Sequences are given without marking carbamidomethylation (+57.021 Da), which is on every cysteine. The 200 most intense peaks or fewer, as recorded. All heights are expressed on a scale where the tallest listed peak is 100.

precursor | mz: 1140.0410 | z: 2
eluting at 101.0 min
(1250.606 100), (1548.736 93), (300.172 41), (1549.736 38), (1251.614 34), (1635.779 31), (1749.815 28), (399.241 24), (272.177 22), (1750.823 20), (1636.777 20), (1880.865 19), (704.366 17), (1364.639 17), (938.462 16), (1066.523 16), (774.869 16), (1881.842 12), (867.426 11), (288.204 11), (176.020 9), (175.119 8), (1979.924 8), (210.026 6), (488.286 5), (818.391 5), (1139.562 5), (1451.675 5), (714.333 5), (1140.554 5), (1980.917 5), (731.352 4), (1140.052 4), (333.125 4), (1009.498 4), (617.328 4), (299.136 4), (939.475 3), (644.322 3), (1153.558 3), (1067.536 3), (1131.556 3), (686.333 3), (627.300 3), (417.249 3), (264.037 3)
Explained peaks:
| m/z | ion |
|---|---|
| 175.119 | y1 +R |
| 288.204 | y2 +L |
| 417.249 | y3 +E |
| 488.286 | y4 +A |
| 617.328 | y5 +E |
| 704.366 | y6 +S |
| 867.426 | y7 +Y |
| 938.462 | y8 +A |
| 1009.498 | y9 +A |
| 1066.523 | y10 +G |
| 1153.558 | y11 +S |
| 1250.606 | y12 +P |
| 1364.639 | y13 +N |
| 1451.675 | y14 +S |
| 1548.736 | y15 +P |
| 774.869 | y15++ |
| 1635.779 | y16 +S |
| 818.391 | y16++ |
| 1749.815 | y17 +N |
| 1880.865 | y18 +M |
| 1979.924 | y19 +V |
| 300.172 | b2 +WL |
| 399.241 | b3 +V |
| 644.322 | b5 +MN |
| 731.352 | b6 +S |
| 627.300 | b5-NH3 |
| 714.333 | b6-NH3 |
| 272.177 | a2 |
| 1140.052 | precursor++ |
| 299.136 | int. NSP |
| 333.125 | int. MNS |
| 1067.536 | y10 isotope |
| 1140.554 | precursor++ isotope |
| 1251.614 | y12 isotope |
| 1549.736 | y15 isotope |
| 1636.777 | y16 isotope |
| 1750.823 | y17 isotope |
| 1980.917 | y19 isotope |
Best hit: WLVMNSPSNPSGAAYSEAELR, 99%
PTMs: none; Formula: C99H151N27O33S; Theoretical neutral mass: 2278.0688 Da; Precursor error: -0.6 ppm; Explained intensity: 94%; Backbone bonds with an ion: 19 of 20; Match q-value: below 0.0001

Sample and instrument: Protease used: trypsin. MS instrument: Q Exactive.